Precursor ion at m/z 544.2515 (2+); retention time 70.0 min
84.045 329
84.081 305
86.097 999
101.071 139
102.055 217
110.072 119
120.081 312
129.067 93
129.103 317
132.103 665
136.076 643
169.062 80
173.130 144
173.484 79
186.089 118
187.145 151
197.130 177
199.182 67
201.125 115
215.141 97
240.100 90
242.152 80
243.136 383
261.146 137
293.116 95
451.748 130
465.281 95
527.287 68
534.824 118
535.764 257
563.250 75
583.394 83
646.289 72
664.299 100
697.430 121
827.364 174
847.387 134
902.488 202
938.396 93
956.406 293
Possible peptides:
#1 FSAEQTYEL (confidence 0.70)
#2 DNLGYTYEI (confidence 0.25)
Different peptides fit this precursor.
Neutral mass: 1086.488 Da
Peak identities, assuming the first:
84.045 329 Imm-E-H2O
84.081 305 ?
86.097 999 Imm-L/I
101.071 139 Imm-Q
102.055 217 Imm-E
110.072 119 ?
120.081 312 Imm-F
129.067 93 ?
129.103 317 ?
132.103 665 y1
136.076 643 Imm-Y
169.062 80 ?
173.130 144 ?
173.484 79 ?
186.089 118 ?
187.145 151 ?
197.130 177 ?
199.182 67 ?
201.125 115 ?
215.141 97 ?
240.100 90 ?
242.152 80 ?
243.136 383 y2-H2O
261.146 137 y2
293.116 95 YE internal
451.748 130 ?
465.281 95 ?
527.287 68 ?
534.824 118 ?
535.764 257 ?
563.250 75 b5
583.394 83 ?
646.289 72 b6-H2O
664.299 100 b6
697.430 121 ?
827.364 174 b7
847.387 134 ?
902.488 202 ?
938.396 93 b8-H2O
956.406 293 b8

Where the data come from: Organism: Homo sapiens. Sample details: run type: fraction series; strain: SK-N-MC expressing HLA-A*02:01; material: cells; health: Ewing sarcoma; treatment: interferon gamma; dose: 100 IU/mL; time: 24 h; extract: HLA class I peptides (bb7.2 immunoprecipitation); fraction: 9. No protease was used to prepare these peptides. The measurements used Orbitrap Fusion as the mass spectrometer and HCD for fragmentation.